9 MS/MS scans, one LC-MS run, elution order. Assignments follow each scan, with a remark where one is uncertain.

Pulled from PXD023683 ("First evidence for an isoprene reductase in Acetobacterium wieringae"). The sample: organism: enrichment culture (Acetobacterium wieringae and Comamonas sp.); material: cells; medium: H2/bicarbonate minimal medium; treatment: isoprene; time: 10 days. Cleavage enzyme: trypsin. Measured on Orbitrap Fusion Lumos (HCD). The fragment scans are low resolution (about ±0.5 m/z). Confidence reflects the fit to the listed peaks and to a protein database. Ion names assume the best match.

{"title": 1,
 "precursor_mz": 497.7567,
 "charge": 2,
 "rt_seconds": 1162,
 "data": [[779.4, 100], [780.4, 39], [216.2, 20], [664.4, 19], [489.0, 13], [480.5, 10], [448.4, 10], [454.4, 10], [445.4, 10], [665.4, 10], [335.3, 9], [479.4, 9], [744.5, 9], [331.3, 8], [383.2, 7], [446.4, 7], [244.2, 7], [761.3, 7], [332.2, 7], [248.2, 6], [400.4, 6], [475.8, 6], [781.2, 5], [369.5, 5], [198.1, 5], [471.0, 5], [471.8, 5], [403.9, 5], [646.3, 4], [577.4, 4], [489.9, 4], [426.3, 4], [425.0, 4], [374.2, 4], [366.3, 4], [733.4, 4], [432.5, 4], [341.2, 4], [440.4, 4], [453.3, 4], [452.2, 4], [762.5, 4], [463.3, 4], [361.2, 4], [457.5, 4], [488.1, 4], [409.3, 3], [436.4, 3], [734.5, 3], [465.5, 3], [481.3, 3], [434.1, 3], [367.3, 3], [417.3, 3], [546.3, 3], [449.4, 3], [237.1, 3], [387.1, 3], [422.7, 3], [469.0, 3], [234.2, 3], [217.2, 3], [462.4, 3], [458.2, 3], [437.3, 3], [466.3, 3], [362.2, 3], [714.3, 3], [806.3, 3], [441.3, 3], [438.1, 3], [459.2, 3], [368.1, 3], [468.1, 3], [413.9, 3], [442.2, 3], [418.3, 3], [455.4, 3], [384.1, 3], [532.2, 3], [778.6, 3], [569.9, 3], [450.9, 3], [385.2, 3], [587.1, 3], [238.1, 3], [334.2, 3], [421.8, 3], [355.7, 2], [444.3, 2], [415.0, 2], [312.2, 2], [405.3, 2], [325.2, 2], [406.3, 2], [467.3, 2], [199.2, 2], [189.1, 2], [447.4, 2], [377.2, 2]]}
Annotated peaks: 248.2: y2+ +TK, 335.3: y3+ +S, 448.4: y4+ +I, 577.4: y5+ +E, 664.4: y6+ +S, 779.4: y7+ +N[Deamidated], 454.4: y8++ +K, 216.2: b2+ +SK, 331.3: b3+ +N[Deamidated], 445.4: y8-H2O++, 489.0: parent-H2O++, 449.4: y4+ 13C, 665.4: y6+ 13C, 780.4: y7+ 13C
Peptide call: SKN[Deamidated]SEISTK [99%]
Molecular formula: C40H71N11O18
Theoretical neutral mass: 993.4979 Da
Cleavages seen: 7 of 8
Neutral mass: 993.499 Da
Stretches of unproven order: T8-K9

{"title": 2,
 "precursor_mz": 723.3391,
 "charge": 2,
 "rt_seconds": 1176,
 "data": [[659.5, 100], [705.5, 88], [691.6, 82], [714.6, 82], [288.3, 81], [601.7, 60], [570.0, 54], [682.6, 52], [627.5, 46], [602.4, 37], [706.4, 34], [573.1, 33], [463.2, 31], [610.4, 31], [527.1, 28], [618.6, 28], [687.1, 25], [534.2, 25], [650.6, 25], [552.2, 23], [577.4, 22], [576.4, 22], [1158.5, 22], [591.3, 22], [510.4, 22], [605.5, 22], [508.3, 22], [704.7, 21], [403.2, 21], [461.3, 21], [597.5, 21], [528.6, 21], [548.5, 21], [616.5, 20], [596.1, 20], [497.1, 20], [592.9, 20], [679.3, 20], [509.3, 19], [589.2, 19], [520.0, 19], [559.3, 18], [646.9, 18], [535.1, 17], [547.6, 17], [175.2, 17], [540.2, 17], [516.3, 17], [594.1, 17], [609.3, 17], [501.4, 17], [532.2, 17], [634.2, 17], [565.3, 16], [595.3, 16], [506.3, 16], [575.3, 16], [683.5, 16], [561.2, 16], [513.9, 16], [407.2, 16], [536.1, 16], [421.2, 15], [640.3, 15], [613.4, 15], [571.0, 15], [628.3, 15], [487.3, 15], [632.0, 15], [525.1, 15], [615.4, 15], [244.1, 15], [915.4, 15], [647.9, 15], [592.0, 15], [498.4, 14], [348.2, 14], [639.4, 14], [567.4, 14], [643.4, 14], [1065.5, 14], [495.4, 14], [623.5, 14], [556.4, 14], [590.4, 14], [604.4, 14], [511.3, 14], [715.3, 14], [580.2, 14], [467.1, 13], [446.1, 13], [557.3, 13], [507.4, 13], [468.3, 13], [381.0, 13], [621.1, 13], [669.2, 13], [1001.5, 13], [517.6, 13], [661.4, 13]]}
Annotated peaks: 175.2: y1+ +R, 288.3: y2+ +L, 403.2: y3+ +D, 1065.5: y8+, 601.7: y9++ +H, 659.5: y10++ +N[Deamidated], 244.1: b2+ +KN[Deamidated], 381.0: b3+ +H, 510.4: b4+ +E, 639.4: b5+ +E, 915.4: b7+ +EM[Oxidation], 1158.5: b9+ +KD, 714.6: parent-H2O++
Peptide call: KN[Deamidated]HEEEM[Oxidation]KDLR [98%]
Molecular formula: C58H96N18O23S
Theoretical neutral mass: 1444.6616 Da
Cleavages seen: 9 of 10
Neutral mass: 1444.664 Da
Stretches of unproven order: E6-M7

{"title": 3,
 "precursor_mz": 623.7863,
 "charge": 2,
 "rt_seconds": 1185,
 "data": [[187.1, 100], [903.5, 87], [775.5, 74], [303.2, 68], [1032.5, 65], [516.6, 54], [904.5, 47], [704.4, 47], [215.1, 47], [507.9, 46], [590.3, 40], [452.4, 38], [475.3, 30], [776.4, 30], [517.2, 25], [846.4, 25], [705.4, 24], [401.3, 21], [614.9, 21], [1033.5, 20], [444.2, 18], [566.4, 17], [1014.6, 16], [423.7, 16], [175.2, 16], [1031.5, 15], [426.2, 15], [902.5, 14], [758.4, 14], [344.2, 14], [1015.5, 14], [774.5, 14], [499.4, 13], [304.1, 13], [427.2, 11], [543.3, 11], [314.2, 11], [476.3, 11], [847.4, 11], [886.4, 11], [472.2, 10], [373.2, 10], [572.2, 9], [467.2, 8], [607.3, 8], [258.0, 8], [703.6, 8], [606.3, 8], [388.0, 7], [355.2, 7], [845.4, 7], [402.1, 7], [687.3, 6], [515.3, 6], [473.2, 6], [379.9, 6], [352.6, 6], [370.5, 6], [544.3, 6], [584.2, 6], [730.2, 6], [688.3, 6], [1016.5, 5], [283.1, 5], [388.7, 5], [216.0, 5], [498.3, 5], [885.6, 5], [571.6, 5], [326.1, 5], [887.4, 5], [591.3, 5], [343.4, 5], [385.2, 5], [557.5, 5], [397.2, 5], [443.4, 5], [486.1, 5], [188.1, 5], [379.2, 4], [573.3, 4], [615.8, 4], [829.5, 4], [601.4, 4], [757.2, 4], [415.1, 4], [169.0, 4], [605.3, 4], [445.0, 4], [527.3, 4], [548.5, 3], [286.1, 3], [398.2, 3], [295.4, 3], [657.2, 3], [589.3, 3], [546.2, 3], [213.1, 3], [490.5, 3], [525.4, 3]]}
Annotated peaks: 175.2: y1+ +R, 303.2: y2+ +K, 475.3: y4+ +GD, 590.3: y5+ +N[Deamidated], 704.4: y6+ +N, 775.5: y7+ +A, 846.4: y8+ +A, 423.7: y8++, 903.5: y9+ +G, 452.4: y9++, 1032.5: y10+ +E, 517.2: y10++, 566.4: y11++ +V, 215.1: b2+ +DV, 344.2: b3+ +E, 472.2: b5+ +GA, 543.3: b6+ +A, 657.2: b7+ +N, 572.2: y5-H2O+, 687.3: y6-NH3+, 758.4: y7-NH3+, 885.6: y9-H2O+, 886.4: y9-NH3+, 326.1: b3-H2O+, 525.4: b6-H2O+, 187.1: a2+, 373.2: a4+, 444.2: a5+, 515.3: a6+, 401.3: b4+ or y3-NH3+, 614.9: parent-H2O++, 476.3: y4+ 13C, 591.3: y5+ 13C, 705.4: y6+ 13C, 776.4: y7+ 13C, 847.4: y8+ 13C, 887.4: y9-NH3+ 13C, 904.5: y9+ 13C, 1033.5: y10+ 13C
Peptide call: DVEGAANN[Deamidated]GDKR [90%]
Molecular formula: C48H79N17O22
Theoretical neutral mass: 1245.5586 Da
Cleavages seen: 10 of 11
Neutral mass: 1245.558 Da
Stretches of unproven order: G9-D10

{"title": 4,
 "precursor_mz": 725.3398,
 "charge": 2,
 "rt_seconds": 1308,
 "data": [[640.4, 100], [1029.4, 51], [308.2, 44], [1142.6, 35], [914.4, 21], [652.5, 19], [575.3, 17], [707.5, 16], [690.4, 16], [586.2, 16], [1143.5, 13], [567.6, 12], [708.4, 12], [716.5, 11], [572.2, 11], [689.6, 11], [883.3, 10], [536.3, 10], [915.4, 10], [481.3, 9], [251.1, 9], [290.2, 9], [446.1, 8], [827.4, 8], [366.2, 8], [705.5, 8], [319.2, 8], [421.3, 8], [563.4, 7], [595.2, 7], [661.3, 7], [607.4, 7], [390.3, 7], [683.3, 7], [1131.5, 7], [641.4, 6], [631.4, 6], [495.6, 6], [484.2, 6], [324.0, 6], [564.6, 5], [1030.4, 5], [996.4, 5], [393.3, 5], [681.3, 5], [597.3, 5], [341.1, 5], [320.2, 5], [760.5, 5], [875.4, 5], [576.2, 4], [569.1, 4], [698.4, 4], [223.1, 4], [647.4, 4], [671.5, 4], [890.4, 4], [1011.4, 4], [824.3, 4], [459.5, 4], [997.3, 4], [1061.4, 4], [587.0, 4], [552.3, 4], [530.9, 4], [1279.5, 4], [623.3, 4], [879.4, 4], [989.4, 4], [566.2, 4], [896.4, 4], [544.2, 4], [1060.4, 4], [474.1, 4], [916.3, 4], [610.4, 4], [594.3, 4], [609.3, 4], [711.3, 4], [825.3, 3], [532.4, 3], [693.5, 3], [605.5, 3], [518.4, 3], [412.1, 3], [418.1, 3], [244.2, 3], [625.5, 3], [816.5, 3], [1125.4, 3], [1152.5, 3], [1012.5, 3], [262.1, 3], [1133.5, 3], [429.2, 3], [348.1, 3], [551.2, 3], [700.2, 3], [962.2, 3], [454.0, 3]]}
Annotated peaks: 262.1: y2+ +DK, 319.2: y3+ +G, 390.3: y4+ +A, 575.3: y7+ +GGA, 690.4: y8+ +N[Deamidated], 827.4: y9+ +H, 914.4: y10+ +S, 1029.4: y11+ +D, 1142.6: y12+ +L, 572.2: y12++, 1279.5: y13+ +H, 640.4: y13++, 308.2: b3+ +AVH, 421.3: b4+ +L, 536.3: b5+ +D, 623.3: b6+ +S, 760.5: b7+ +H, 875.4: b8+ +N[Deamidated], 989.4: b10+ +GG, 1131.5: b12+ +AA, 652.5: b14++ +GD, 244.2: y2-H2O+, 896.4: y10-H2O+, 1011.4: y11-H2O+, 290.2: b3-H2O+, 393.3: a4+, 716.5: parent-H2O++, 576.2: y7+ 13C, 1030.4: y11+ 13C, 1143.5: y12+ 13C
Peptide call: AVHLDSHN[Deamidated]GGAAGDK [99%]
Molecular formula: C59H92N20O23
Theoretical neutral mass: 1448.6644 Da
Cleavages seen: 12 of 14
Neutral mass: 1448.665 Da
Stretches of unproven order: A1-V2

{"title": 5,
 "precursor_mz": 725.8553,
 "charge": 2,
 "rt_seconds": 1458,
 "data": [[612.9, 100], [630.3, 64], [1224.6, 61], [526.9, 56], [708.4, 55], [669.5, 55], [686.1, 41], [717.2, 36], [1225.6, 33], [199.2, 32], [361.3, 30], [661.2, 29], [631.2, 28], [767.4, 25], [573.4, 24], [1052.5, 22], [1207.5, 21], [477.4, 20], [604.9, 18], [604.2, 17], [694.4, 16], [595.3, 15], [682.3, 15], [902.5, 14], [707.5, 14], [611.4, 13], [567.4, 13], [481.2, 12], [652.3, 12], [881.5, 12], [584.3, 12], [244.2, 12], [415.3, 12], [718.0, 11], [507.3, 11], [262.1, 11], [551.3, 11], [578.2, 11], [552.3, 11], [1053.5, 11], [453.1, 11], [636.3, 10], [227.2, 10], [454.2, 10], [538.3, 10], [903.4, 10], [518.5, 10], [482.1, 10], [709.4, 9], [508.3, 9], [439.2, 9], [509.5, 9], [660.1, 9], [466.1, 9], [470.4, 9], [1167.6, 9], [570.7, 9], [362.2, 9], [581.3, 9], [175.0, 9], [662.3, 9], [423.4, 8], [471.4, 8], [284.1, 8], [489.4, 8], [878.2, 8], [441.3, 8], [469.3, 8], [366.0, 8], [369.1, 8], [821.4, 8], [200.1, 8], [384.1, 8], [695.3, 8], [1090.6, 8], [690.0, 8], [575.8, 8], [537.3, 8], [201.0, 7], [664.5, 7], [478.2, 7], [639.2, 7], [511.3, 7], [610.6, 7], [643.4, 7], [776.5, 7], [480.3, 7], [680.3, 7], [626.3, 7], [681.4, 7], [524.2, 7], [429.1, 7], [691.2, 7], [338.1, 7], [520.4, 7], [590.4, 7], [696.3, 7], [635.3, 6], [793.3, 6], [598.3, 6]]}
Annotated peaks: 175.0: y1+ +R, 262.1: y2+ +S, 361.3: y3+ +V, 573.4: y5+ +PD, 630.3: y6+ +G, 767.4: y7+ +H, 384.1: y7++, 881.5: y8+ +N, 441.3: y8++, 1052.5: y10+ +GN, 526.9: y10++, 1167.6: y11+ +N[Deamidated], 584.3: y11++, 1224.6: y12+ +G, 612.9: y12++, 669.5: y13++ +I, 227.2: b2+ +II, 284.1: b3+ +G, 821.4: b8+, 1090.6: b11+ +GPD, 244.2: y2-H2O+, 1207.5: y12-NH3+, 439.2: b5-NH3+, 199.2: a2+, 717.2: parent-H2O++, 362.2: y3+ 13C, 631.2: y6+ 13C, 1053.5: y10+ 13C, 1225.6: y12+ 13C
Peptide call: IIGN[Deamidated]GNNHGPDVSR [95%]
Molecular formula: C59H95N21O22
Theoretical neutral mass: 1449.6961 Da
Cleavages seen: 11 of 13
Neutral mass: 1449.696 Da
Stretches of unproven order: G5-N6, P10-D11

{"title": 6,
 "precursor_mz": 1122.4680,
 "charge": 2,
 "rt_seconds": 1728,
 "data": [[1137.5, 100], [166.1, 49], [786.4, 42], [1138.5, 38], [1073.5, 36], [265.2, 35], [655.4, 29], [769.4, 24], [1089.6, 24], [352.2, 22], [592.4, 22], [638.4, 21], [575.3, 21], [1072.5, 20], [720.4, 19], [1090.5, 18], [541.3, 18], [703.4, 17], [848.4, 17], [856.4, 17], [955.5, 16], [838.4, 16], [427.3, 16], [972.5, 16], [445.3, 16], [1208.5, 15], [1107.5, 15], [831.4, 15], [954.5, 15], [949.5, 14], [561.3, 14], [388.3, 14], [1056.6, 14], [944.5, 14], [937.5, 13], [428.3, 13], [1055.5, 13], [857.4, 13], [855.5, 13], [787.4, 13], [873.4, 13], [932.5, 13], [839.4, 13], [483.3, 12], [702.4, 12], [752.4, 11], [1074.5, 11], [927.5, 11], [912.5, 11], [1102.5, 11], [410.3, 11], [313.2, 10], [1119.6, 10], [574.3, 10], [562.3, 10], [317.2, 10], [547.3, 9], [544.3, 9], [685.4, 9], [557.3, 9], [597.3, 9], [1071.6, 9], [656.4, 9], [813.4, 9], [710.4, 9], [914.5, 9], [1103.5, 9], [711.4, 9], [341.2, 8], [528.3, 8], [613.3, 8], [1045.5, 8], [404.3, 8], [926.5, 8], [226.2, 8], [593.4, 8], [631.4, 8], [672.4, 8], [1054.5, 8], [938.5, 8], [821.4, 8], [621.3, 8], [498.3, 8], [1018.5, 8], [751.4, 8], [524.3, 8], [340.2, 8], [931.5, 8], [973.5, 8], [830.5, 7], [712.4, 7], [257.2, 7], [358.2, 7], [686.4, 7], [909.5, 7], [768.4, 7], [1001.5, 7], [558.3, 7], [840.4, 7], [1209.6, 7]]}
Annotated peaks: 166.1: y1+ +M[Oxidation], 265.2: y2+ +V, 352.2: y3+ +S, 483.3: y4+ +M, 597.3: y5+ +N, 912.5: y8+ +SNN, 1137.5: y10+ +PQ, 1208.5: y11+ +A, 317.2: b3+ +DSN, 388.3: b4+ +A, 445.3: b5+ +G, 592.4: b6+ +F, 720.4: b7+ +Q, 848.4: b8+ +Q, 949.5: b9+ +T, 1107.5: b11+ +SA, 1119.6: y10-H2O+, 427.3: b5-H2O+, 574.3: b6-H2O+, 575.3: b6-NH3+, 702.4: b7-H2O+, 703.4: b7-NH3+, 830.5: b8-H2O+, 831.4: b8-NH3+, 931.5: b9-H2O+, 932.5: b9-NH3+, 1018.5: b10-H2O+, 1089.6: b11-H2O+, 593.4: b6+ 13C, 1138.5: y10+ 13C, 1209.6: y11+ 13C
Peptide call: DSNAGFQQTSAPQSNNNMSVM[Oxidation] [99%]
Molecular formula: C88H138N28O37S2
Theoretical neutral mass: 2242.9219 Da
Cleavages seen: 15 of 20
Neutral mass: 2242.921 Da
Stretches of unproven order: D1-N3, P12-Q13, S14-N16

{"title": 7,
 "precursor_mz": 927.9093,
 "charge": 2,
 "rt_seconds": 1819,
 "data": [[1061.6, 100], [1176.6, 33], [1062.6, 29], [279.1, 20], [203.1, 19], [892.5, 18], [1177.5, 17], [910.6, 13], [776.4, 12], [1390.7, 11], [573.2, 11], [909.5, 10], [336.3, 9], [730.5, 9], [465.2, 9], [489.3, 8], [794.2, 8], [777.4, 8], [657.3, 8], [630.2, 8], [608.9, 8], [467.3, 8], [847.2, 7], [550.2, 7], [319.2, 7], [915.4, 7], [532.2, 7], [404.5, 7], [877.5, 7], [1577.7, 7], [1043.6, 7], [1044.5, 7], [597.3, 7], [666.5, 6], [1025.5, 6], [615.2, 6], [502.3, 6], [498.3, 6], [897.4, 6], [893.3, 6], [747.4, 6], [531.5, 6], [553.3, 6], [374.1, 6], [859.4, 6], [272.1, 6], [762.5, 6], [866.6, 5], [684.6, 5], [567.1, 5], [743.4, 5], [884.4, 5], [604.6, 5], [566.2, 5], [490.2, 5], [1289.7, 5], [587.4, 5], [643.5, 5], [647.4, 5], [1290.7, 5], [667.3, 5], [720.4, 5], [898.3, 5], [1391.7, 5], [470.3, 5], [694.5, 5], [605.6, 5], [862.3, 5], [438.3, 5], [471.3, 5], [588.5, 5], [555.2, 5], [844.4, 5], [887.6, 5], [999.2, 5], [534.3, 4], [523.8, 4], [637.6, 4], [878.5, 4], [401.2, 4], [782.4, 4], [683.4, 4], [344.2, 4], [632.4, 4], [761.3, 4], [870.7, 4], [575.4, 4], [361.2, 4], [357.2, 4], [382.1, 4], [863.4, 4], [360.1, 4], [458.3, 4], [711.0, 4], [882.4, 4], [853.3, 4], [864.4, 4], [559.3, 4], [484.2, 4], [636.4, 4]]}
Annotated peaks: 489.3: y5+, 776.4: y8+ +GDD, 877.5: y9+ +T, 1061.6: y11+ +PS, 1176.6: y12+ +D, 1289.7: y13+ +L, 1390.7: y14+ +T, 279.1: b2+ +MM[Oxidation], 336.3: b3+ +G, 465.2: b4+ +E, 566.2: b5+ +T, 794.2: b7+ +LD, 587.4: y6-NH3+, 859.4: y9-H2O+, 878.5: y9+ 13C, 1062.6: y11+ 13C, 1177.5: y12+ 13C, 1290.7: y13+ 13C, 1391.7: y14+ 13C
Peptide call: MM[Oxidation]GETLDPSTGDDGLTAK [65%]; alternatively M[Oxidation]MGETLDPSTGDDGLTAK [35%]
Neutral mass: 1853.804 Da

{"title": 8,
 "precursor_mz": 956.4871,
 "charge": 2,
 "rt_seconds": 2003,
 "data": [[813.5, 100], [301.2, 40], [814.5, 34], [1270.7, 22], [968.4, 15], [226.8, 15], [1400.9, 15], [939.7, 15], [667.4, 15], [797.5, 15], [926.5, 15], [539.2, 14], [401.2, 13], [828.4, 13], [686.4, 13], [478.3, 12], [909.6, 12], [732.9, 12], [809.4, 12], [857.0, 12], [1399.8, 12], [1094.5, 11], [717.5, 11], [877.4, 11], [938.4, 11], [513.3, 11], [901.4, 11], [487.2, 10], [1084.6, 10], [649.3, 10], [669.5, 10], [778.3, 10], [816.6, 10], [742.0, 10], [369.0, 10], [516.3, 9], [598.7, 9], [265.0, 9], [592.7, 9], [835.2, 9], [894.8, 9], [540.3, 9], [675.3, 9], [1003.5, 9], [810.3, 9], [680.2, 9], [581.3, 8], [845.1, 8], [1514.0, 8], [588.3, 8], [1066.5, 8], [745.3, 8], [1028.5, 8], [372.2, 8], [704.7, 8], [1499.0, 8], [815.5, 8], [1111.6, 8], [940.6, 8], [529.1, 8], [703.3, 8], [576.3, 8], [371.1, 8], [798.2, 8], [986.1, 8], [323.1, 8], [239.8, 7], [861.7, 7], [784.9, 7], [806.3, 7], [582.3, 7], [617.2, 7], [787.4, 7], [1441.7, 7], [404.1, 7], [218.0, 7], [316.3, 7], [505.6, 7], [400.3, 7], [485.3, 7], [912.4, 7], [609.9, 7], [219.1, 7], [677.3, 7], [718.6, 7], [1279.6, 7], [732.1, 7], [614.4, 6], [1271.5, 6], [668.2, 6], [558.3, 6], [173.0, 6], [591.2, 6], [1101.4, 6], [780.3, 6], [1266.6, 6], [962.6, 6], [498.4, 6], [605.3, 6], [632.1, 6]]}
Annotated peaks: 404.1: y3+ +EQK, 588.3: y5+ +AL, 813.5: y8+ +PGA, 926.5: y9+ +I, 1084.6: y11+ +SA, 1270.7: y13+ +GE, 1399.8: y14+ +E, 173.0: b2+ +N[Deamidated]G, 301.2: b3+ +Q, 400.3: b4+ +V, 513.3: b5+ +I, 828.4: b8+ +EGE, 909.6: y9-NH3+, 968.4: b10-H2O+, 372.2: a4+, 485.3: a5+, 614.4: a6+, 814.5: y8+ 13C, 1271.5: y13+ 13C
Peptide call: N[Deamidated]GQVIEGESAIPGAALEQK [98%]
Molecular formula: C81H134N22O31
Theoretical neutral mass: 1910.9585 Da
Cleavages seen: 10 of 18
Neutral mass: 1910.960 Da
Stretches of unproven order: N1-G2, G7-E8, S9-A10, P12-A14, A15-L16, E17-K19

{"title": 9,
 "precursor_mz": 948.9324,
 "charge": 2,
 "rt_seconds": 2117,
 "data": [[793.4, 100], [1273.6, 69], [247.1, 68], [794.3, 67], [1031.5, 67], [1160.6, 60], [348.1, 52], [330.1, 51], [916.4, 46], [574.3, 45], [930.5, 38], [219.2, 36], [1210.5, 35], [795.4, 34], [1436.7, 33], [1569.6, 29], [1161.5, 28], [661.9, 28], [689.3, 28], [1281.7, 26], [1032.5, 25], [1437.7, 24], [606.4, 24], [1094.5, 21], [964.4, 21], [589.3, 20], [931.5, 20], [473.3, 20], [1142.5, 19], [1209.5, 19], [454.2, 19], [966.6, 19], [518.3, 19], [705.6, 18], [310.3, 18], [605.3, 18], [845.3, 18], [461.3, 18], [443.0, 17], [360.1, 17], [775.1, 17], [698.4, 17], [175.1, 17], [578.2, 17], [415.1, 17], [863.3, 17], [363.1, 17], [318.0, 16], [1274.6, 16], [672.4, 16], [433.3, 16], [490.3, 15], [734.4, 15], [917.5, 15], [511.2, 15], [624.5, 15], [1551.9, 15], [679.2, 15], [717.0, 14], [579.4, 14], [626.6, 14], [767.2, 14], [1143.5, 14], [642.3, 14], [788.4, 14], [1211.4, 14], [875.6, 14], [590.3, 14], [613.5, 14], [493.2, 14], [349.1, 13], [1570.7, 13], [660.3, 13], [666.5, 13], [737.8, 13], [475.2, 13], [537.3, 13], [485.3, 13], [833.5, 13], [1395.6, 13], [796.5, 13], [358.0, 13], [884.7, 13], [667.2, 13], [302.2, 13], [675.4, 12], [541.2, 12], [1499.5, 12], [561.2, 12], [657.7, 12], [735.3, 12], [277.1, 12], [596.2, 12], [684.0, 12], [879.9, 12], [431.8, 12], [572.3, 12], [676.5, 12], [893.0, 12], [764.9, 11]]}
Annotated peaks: 310.3: y2+ +YK, 473.3: y3+ +Y, 574.3: y4+ +T, 689.3: y5+ +D, 788.4: y6+ +V, 916.4: y8+ +GA, 1031.5: y9+ +N[Deamidated], 1160.6: y10+ +E, 1273.6: y11+ +L, 1436.7: y12+ +Y, 247.1: b2+ +MD, 348.1: b3+ +T, 461.3: b4+ +I, 1142.5: y10-H2O+, 330.1: b3-H2O+, 964.4: b8-NH3+, 1569.6: b14-H2O+, 219.2: a2+, 433.3: a4+, 596.2: a5+, 917.5: y8+ 13C, 1032.5: y9+ 13C, 1161.5: y10+ 13C, 1274.6: y11+ 13C, 1437.7: y12+ 13C
Peptide call: MDTIYLEN[Deamidated]GAVDTYYK [98%]
Molecular formula: C85H125N17O30S
Theoretical neutral mass: 1895.8499 Da
Cleavages seen: 12 of 15
Neutral mass: 1895.850 Da
Stretches of unproven order: M1-D2, G9-A10, Y15-K16